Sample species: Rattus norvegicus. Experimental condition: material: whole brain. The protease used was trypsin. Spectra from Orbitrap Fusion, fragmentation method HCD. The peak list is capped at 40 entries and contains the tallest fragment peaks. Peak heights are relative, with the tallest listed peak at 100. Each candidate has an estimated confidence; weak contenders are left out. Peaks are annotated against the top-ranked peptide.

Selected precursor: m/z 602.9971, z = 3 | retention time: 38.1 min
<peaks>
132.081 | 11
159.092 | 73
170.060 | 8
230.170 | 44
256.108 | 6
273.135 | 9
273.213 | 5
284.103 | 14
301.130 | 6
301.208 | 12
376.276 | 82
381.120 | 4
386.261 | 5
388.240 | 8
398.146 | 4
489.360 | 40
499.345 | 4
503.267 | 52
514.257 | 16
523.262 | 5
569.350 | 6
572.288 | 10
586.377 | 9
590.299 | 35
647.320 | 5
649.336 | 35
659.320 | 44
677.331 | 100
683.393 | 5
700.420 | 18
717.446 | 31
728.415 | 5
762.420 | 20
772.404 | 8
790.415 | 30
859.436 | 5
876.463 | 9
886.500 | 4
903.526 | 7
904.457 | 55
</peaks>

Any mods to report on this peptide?
Yes, this peptide has a TMT 6/10/11-plex tag on the N-terminus and a TMT 6/10/11-plex tag on K12.

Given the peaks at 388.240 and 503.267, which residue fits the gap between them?
Here the gap is 115.027, a match for aspartate (D) with its residue mass of 115.027.

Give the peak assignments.
376.28 y1 +K(+229.16), 489.36 y2 +L, 717.45 y4 +NN, 903.53 y5 +W, 301.21 b1 +(+229.16)-A, 388.24 b2 +S, 503.27 b3 +D, 590.30 b4 +S, 677.33 b5 +S, 790.42 b6 +I, 904.46 b7 +N, 586.38 y3-NH3, 700.42 y4-NH3, 886.50 y5-NH3, 572.29 b4-H2O, 659.32 b5-H2O, 772.40 b6-H2O, 273.21 a1, 649.34 a5, 762.42 a6, 876.46 a7, 273.14 int(NW-CO), 301.13 int(NW), 159.09 immonium W, 230.17 tag ion

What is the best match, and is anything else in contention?
(+229.16)-ASDSSINWNNLK(+229.16) (prob. 99%)

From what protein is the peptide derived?
Serotransferrin (Tf, P12346), residues 455 to 466; the same sequence is also encoded elsewhere (other genes: 1).

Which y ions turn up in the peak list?
y1, y2, y4 and y5.

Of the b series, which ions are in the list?
b1, b2, b3, b4, b5, b6 and b7.

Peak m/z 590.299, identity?
mz=590.299; ion=b4; description=the first 4 residues (ASDS), charge 1+